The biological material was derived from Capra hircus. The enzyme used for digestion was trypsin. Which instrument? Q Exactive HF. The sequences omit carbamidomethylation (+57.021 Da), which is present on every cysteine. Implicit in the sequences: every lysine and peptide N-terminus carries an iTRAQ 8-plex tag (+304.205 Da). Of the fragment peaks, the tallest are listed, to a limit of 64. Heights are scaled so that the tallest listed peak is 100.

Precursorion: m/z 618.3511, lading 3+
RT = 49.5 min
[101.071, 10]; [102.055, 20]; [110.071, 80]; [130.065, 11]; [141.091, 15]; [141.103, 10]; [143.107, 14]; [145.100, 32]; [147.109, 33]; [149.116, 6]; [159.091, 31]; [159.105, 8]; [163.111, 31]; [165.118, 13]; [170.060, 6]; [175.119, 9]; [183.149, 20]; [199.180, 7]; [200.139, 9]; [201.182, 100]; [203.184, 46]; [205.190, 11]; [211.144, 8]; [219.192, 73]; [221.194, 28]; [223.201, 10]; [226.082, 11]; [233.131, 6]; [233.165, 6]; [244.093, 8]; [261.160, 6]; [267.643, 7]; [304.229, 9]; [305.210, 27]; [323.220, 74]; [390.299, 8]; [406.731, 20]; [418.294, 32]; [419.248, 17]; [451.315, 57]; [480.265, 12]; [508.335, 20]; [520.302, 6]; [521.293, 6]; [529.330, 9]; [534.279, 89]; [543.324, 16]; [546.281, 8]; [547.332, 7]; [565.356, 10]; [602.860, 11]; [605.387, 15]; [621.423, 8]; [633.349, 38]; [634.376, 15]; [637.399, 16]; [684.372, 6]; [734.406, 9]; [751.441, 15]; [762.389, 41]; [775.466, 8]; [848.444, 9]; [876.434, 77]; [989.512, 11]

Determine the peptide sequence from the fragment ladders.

In neutral form, the 3+ precursor at m/z 618.3511 has a mass of 1852.031 Da.

y fragments, read from the C-terminus, starting with one water and one proton (19.018):
y1 451.315: +432.297 = K(+304.21)
y2 637.399: +186.084 = W
y3 751.441: +114.042 = N
The last y ion falls 1101.60 short of MH+, which corresponds to an unresolved gap

b series, N-terminal end first, starting from the mass of a proton (1.007):
b1 419.248: +418.241 = N with the terminal +304.21
b2 534.279: +115.031 = D
b3 633.349: +99.070 = V
b4 762.389: +129.040 = E
b5 876.434: +114.045 = N
b6 989.512: +113.078 = L/I

Joining the ladders at b 989.512 and y 751.441: 113.09 = L/I

The spectrum matches NDVENILNWK, whose calculated mass is 1852.030 Da. The steps do not tell L from I, so the letters chosen there are not shown by the ladders.

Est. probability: 99%
Identified fragments:
- 102.055: imm E
- 159.091: imm W
- 305.210: whole tag
- 419.248: b1
- 451.315: y1
- 534.279: b2
- 633.349: b3
- 637.399: y2
- 734.406: y3-NH3
- 751.441: y3
- 762.389: b4
- 876.434: b5
- 989.512: b6